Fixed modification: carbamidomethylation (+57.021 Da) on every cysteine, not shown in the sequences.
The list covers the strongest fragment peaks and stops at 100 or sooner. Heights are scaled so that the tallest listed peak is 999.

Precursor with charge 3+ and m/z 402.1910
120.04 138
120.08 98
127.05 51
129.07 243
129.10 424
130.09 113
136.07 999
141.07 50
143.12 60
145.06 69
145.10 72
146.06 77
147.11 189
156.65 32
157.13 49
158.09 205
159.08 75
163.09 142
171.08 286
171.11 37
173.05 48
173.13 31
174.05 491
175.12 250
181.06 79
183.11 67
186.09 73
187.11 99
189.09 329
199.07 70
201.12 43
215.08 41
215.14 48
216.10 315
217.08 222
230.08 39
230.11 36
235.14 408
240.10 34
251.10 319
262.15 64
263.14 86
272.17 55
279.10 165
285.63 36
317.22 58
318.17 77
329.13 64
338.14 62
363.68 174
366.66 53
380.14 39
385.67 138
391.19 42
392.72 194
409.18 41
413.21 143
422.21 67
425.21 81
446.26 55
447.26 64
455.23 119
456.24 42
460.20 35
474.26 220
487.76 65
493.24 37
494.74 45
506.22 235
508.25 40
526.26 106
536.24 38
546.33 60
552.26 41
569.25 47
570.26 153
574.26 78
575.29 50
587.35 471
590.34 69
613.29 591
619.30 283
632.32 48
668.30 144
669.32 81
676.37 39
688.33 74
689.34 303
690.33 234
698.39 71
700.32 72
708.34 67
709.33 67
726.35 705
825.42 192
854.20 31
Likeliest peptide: TDYVGVDHGNK (99%)
Modified residues: none
Precursor error: -0.7 ppm
Intensity explained: 33%
Bonds covered: 9 of 10
From protein: Very Early Transcript (vet-2, O61775)
Position in protein: 11-21
Species: Caenorhabditis elegans
Measured neutral mass: 1203.551 Da
Residues the ladder does not order: G9-N10
Peak identities: 129.10 -> y1-H2O | 130.09 -> y1-NH3 | 136.07 -> imm Y | 147.11 -> y1 | 189.09 -> a2 | 199.07 -> b2-H2O | 217.08 -> b2 | 285.63 -> y5²⁺ | 318.17 -> y3 | 363.68 -> y7²⁺ | 380.14 -> b3 | 409.18 -> int. GVDH | 413.21 -> y8²⁺ | 455.23 -> y4 | 494.74 -> y9²⁺ | 552.26 -> y10²⁺ | 570.26 -> y5 | 669.32 -> y6 | 708.34 -> y7-H2O | 709.33 -> y7-NH3 | 726.35 -> y7 | 825.42 -> y8

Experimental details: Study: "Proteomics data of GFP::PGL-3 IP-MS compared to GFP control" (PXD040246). Species sampled: Caenorhabditis elegans. Proteolytic enzyme: trypsin. Data were collected with HCD fragmentation on Orbitrap Exploris 480.